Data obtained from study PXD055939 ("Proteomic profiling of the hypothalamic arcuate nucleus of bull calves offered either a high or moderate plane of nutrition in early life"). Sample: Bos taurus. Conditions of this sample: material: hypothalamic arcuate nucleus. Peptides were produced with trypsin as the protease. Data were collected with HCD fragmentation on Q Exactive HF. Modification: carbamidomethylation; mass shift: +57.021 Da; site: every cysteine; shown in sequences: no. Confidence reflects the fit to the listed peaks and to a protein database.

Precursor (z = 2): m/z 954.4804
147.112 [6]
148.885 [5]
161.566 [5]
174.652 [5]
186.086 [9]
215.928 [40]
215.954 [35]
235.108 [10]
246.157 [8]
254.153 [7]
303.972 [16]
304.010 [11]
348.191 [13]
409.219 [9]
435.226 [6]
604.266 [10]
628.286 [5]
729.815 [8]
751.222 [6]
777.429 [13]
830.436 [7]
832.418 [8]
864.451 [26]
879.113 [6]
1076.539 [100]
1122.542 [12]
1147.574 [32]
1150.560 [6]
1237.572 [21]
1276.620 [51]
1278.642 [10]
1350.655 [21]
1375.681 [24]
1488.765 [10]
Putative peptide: GQSFLVEAPDSPATVAYR, 0.99
Calculated monoisotopic mass: 1906.9425 Da
Backbone bonds with an ion: 9 of 17
From protein: Cytosolic Fe-S cluster assembly factor NUBP1 (NUBP1, Q24K00)
Residues: 280-297
Taxon: Bos taurus
Residues whose order the peaks leave open: G1-Q2, S3-F4, P9-D10, P12-V15, A16-R18
What each peak is:
| m/z | ion |
|---|---|
| 186.086 | b2 |
| 235.108 | int SF |
| 348.191 | int SFL |
| 409.219 | y3 |
| 435.226 | int TVAY |
| 777.429 | y7 |
| 832.418 | b8 |
| 864.451 | y8 |
| 1076.539 | y10 |
| 1147.574 | y11 |
| 1276.620 | y12 |
| 1375.681 | y13 |
| 1488.765 | y14 |
Further peaks fit a co-eluting peptide: AEDGSVIDYELIDQDAR/2 at m/z 954.95, with y2 246.157, y5 604.266, y7 830.436, y9 1122.542, y10 1237.572, y11 1350.655